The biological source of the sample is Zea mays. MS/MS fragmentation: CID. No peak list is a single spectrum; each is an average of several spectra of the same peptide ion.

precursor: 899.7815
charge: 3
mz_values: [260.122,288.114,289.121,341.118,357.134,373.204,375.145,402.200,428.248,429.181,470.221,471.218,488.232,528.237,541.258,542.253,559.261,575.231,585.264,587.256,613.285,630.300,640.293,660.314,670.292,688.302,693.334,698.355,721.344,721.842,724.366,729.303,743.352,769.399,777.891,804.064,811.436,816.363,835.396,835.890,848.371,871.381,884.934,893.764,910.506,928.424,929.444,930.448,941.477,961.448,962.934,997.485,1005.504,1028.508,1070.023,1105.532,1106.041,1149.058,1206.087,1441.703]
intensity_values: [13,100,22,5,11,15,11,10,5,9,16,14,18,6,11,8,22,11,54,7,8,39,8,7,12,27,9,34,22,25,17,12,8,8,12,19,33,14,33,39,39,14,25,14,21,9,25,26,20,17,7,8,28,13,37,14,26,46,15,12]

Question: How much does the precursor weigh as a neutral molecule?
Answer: 2696.323 Da, i.e. (m/z − 1.00728) × 3.

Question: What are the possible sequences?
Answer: TGEISAEQLVDIGC(cam)QWVILGHSER, 99%

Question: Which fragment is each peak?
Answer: 288.11 = b3, 585.26 = y5, 1149.06 = y20(2+), 835.89 = y14(2+) M+1, 1070.02 = y18(2+), 698.36 = y6, 811.44 = y7, 835.40 = y14(2+), 1005.50 = y17(2+), 688.30 = b7, 1106.04 = y19(2+) M+1, 930.45 = b9 M+1, 929.44 = b9, 721.84 = y12(2+) M+1, 884.93 = y15(2+), 721.34 = y12(2+), 559.26 = b6, 289.12 = b3 M+1, 910.51 = y8, 941.48 = y16(2+), 804.06 = y21(3+), 488.23 = b5, 470.22 = b5-H2O, 893.76 = p-H2O(3+), 816.36 = b8, 1105.53 = y19(2+), 1028.51 = b10, 260.12 = a3, 1441.70 = y12, 777.89 = y13(2+), 670.29 = b7-H2O, 541.26 = b6-H2O, 660.31 = a7, 528.24 = y4